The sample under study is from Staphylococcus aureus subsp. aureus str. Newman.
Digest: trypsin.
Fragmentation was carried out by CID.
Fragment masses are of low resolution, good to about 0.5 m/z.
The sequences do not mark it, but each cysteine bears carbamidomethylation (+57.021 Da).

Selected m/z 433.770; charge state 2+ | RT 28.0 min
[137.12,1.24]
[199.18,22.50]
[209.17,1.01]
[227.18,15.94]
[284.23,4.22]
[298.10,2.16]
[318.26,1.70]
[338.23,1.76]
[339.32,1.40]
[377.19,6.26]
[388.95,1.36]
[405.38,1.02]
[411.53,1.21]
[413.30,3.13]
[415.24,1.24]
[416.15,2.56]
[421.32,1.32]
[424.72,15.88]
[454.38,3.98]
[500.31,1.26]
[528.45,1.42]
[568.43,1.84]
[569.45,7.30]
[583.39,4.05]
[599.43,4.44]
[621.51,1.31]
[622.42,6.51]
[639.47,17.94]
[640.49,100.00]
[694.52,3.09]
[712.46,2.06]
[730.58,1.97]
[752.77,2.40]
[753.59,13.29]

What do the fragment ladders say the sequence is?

In neutral form, the 2+ precursor at m/z 433.770 has a mass of 865.525 Da.

Stepping through the y ions from the C-terminus, beginning from water plus a proton (19.018):
y 454.38: +435.36 = an unread stretch
y 569.45: +115.07 = D
y 640.49: +71.04 = A
y 753.59: +113.10 = L/I
Gap between the last y ion and the whole peptide (MH+): 112.94 = L/I

Beginning at a proton (1.007), read the b ions from the N-terminus:
b2 227.18: +226.17 = a gap that may be E + P, or L/I + L/I (this step gives no order)
b3 298.10: +70.92 = A
b4 413.30: +115.20 = D
b6 712.46: +299.16 = a gap that may be L/I + W (this step gives no order)
(MH+ - H2O) less the final b ion: 136.06 = an unread stretch

The steps fix LLAD<gap 299.16><gap 136.06>, where a mass stands for residues that they leave open. Mass does not tell L from I, so L stands for either.

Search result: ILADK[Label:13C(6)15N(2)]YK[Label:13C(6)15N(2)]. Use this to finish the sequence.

K[Label:13C(6)15N(2)]Y accounts for the 299.16 gap (calc. 299.172).
K[Label:13C(6)15N(2)] accounts for the 136.06 gap (calc. 136.109).
Its calculated mass is 865.524 Da, and the precursor gives 865.525.

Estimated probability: 99%
Fragment annotation: 454.38 y3+, 569.45 y4+, 640.49 y5+, 753.59 y6+, 377.19 y6++, 227.18 b2+, 298.10 b3+, 413.30 b4+, 712.46 b6+, 622.42 y5-H2O+, 694.52 b6-H2O+, 199.18 a2+, 424.72 precursor-H2O++